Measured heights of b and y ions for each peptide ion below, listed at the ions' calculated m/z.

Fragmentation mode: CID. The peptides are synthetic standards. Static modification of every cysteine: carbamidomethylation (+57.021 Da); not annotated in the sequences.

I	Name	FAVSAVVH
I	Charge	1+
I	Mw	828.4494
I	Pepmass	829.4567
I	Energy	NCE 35
m/z intensidad asignación
255.145 0.090 y2
318.181 0.070 b3
354.214 0.090 y3
405.213 0.040 b4
425.251 0.060 y4
476.250 0.350 b5
512.283 0.230 y5
575.319 1.000 b6
611.351 0.120 y6
674.387 0.410 b7
682.388 0.010 y7

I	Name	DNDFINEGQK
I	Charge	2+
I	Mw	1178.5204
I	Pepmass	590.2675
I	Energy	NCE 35
m/z intensidad asignación
230.077 0.110 b2
275.171 0.020 y2
332.193 0.150 y3
345.104 0.280 b3
418.219 0.020 y7^2
461.235 0.150 y4
475.733 0.230 y8^2
492.173 0.290 b4
532.754 0.030 y9^2
575.278 1.000 y5
605.257 0.290 b5
688.362 0.750 y6
719.299 0.060 b6
835.431 0.470 y7
848.342 0.080 b7
905.364 0.020 b8
950.458 0.350 y8
1033.422 0.080 b9

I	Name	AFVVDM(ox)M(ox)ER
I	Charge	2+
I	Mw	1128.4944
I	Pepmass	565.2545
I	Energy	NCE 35
m/z intensidad asignación
175.119 0.020 y1
219.113 0.340 b2
304.162 0.030 y2
318.181 0.440 b3
406.667 0.060 y6^2
417.250 0.200 b4
451.197 0.060 y3
456.202 0.850 y7^2
529.736 0.070 y8^2
532.277 0.090 b5
598.232 0.130 y4
679.312 0.040 b6
713.259 0.880 y5
812.328 1.000 y6
826.347 0.030 b7
911.396 0.370 y7
955.390 0.060 b8

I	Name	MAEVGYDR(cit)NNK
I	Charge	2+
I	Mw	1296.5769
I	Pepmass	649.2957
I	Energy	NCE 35
m/z intensidad asignación
203.085 0.080 b2
261.156 0.020 y2
332.127 0.390 b3
375.199 0.120 y3
431.196 0.330 b4
483.736 0.020 y8^2
488.217 0.080 b5
532.284 0.100 y4
548.257 0.160 y9^2
583.775 0.060 y10^2
766.308 0.070 b7
810.374 0.240 y6
867.396 1.000 y7
923.393 0.070 b8
966.464 0.380 y8
1037.436 0.030 b9
1095.506 0.100 y9
1151.479 0.040 b10
1166.544 0.030 y10

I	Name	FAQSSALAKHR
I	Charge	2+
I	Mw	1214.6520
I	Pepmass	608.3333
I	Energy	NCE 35
m/z intensidad asignación
175.119 0.133 y1
219.113 0.067 b2
312.178 0.822 y2
347.171 0.133 b3
348.219 0.044 y6^2
391.735 0.089 y7^2
434.203 0.222 b4
435.251 0.178 y8^2
440.273 0.689 y3
499.281 0.645 y9^2
511.310 0.844 y4
521.235 0.178 b5
534.799 0.578 y10^2
592.273 0.178 b6
624.394 0.533 y5
695.431 0.600 y6
705.357 0.133 b7
776.394 0.289 b8
782.463 0.645 y7
869.495 1.000 y8
904.489 0.178 b9
997.554 0.178 y9
1041.548 0.089 b10
1068.591 0.111 y10

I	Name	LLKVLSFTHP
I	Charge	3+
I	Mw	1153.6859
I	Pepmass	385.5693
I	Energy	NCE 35
m/z intensidad asignación
227.175 0.220 b2
251.126 0.030 y4^2
284.215 0.240 b5^2
294.642 0.200 y5^2
327.731 0.080 b6^2
351.184 0.030 y6^2
354.177 0.060 y3
355.270 0.030 b3
400.719 0.010 y7^2
401.265 0.010 b7^2
454.339 0.110 b4
464.766 1.000 y8^2
501.246 0.210 y4
521.308 1.000 y9^2
567.423 0.080 b5
588.278 0.480 y5
654.455 0.010 b6
701.362 0.030 y6
800.430 0.060 y7
801.523 0.040 b7

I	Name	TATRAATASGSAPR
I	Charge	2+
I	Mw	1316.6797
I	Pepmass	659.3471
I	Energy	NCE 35
m/z intensidad asignación
272.172 0.100 y2
274.140 0.050 b3
343.209 0.050 y3
430.241 0.250 y4
487.262 0.250 y5
488.246 0.025 b11^2
501.278 0.050 b5
522.781 0.050 y11^2
572.315 0.075 b6
573.305 0.075 y12^2
574.294 0.275 y6
608.823 0.100 y13^2
645.331 0.325 y7
673.363 0.075 b7
744.400 0.175 b8
746.379 0.475 y8
817.416 0.475 y9
831.432 0.075 b9
888.453 1.000 y10
975.485 0.150 b11
1046.522 0.750 b12
1143.575 0.100 b13

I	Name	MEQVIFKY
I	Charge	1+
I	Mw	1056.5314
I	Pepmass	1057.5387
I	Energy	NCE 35
m/z intensidad asignación
310.176 0.010 y2
389.149 0.230 b3
457.245 0.080 y3
488.217 0.280 b4
570.329 0.070 y4
601.301 0.290 b5
669.397 0.040 y5
748.370 0.280 b6
797.456 0.070 y6
876.465 1.000 b7

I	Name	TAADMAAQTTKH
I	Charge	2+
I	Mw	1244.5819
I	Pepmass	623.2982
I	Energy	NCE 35
m/z intensidad asignación
244.129 0.030 b3
284.172 0.040 y2
359.156 0.140 b4
385.219 0.070 y3
444.224 0.170 y8^2
486.267 0.190 y4
490.197 0.090 b5
501.737 0.230 y9^2
537.256 1.000 y10^2
545.763 0.050 b11^2
561.234 0.120 b6
572.774 0.170 y11^2
614.326 0.330 y5
632.271 0.040 b7
685.363 0.440 y6
756.400 0.520 y7
760.329 0.110 b8
861.377 0.080 b9
887.440 0.280 y8
962.425 0.110 b10
1002.467 0.160 y9
1073.504 0.210 y10
1090.520 0.200 b11

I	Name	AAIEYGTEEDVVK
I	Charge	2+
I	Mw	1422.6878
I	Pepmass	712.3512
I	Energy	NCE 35
m/z intensidad asignación
246.181 0.040 y2
256.166 0.060 b3
345.250 0.020 y3
385.208 0.180 b4
460.277 0.100 y4
520.251 0.130 y9^2
548.271 0.280 b5
584.772 0.040 y10^2
589.319 0.130 y5
605.293 0.080 b6
641.314 0.440 y11^2
676.833 0.020 y12^2
718.362 0.070 y6
819.409 0.190 y7
835.383 0.070 b8
876.431 1.000 y8
964.426 0.070 b9
1039.494 0.720 y9
1079.453 0.040 b10
1168.537 0.340 y10
1178.521 0.110 b11
1277.590 0.160 b12
1281.621 0.030 y11

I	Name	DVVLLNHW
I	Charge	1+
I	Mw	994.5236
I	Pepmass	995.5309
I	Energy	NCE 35
m/z intensidad asignación
314.171 0.050 b3
342.156 0.180 y2
427.255 0.120 b4
456.199 0.220 y3
540.339 0.090 b5
569.283 0.140 y4
654.382 0.070 b6
682.367 0.230 y5
781.436 0.140 y6
791.441 1.000 b7
880.504 0.140 y7

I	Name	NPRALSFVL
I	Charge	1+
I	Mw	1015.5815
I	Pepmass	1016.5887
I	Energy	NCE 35
m/z intensidad asignación
368.204 0.060 b3
378.239 0.020 y3
439.241 0.050 b4
552.325 0.040 b5
578.355 0.020 y5
639.357 0.060 b6
649.392 0.050 y6
786.426 0.200 b7
805.493 1.000 y7
885.494 0.860 b8
902.546 0.260 y8

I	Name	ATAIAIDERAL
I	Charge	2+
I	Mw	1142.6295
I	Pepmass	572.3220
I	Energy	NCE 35
m/z intensidad asignación
173.092 0.020 b2
203.139 0.080 y2
244.129 0.060 b3
357.213 0.270 b4
358.701 0.070 y6^2
359.240 0.120 y3
394.219 0.020 y7^2
428.250 0.340 b5
450.761 0.080 y8^2
471.256 0.590 b9^2
486.280 0.160 y9^2
488.283 0.240 y4
506.775 0.870 b10^2
541.334 0.470 b6
603.310 0.700 y5
656.361 0.150 b7
716.394 0.830 y6
785.404 0.080 b8
787.431 1.000 y7
900.515 0.170 y8
941.505 0.300 b9
971.552 0.110 y9
1012.542 0.230 b10